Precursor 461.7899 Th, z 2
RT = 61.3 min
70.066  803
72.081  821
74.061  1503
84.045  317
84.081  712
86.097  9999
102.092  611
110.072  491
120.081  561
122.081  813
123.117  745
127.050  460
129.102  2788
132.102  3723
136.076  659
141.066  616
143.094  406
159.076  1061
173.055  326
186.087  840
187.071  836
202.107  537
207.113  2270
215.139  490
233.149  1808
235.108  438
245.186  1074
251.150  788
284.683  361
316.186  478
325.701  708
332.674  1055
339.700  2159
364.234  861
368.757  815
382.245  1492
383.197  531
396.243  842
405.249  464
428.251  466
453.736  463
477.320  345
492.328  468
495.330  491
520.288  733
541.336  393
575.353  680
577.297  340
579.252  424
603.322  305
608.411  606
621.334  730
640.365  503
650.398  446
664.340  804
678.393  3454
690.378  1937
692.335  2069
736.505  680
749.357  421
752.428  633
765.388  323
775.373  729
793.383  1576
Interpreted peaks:
132.102,y1
245.186,y2
382.245,y3
495.330,y4
608.411,y5
736.505,y6
368.757,y6^2
187.071,b2
428.251,b4
541.336,b5
678.393,b6
339.700,b6^2
396.243,b7^2
364.234,y3-18
477.320,y4-18
159.076,a2
650.398,a6
251.150,int(LH)
492.328,int(KILH)
84.045,immonium E-18
84.081,immonium K-17
86.097,immonium L/I
110.072,immonium H
Best hit: GEKILHIL
Assignment confidence: 99%
Modified residues: none | Chemical formula: C43H75N11O11 | Precursor mass error: +0.5 ppm | Intensity explained: 49% | Cleavages seen: 6 of 7 | Taxon: Homo sapiens | Measured neutral mass: 921.565 Da | Order not fixed by the main ion series: G1-E2

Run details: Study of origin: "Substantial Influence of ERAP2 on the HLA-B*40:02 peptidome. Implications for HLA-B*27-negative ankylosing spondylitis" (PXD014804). In terms of species, the sample is from Homo sapiens. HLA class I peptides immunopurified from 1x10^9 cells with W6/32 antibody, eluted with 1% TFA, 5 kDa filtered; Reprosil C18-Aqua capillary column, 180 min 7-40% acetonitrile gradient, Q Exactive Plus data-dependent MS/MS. Sample conditions: strain: HMy2.C1R transfected with HLA-B*40:02; material: B lymphoblastoid cells; extract: HLA class I-bound peptides (W6/32 immunoaffinity, acid elution). Protease digestion: not performed. Fragmented by HCD.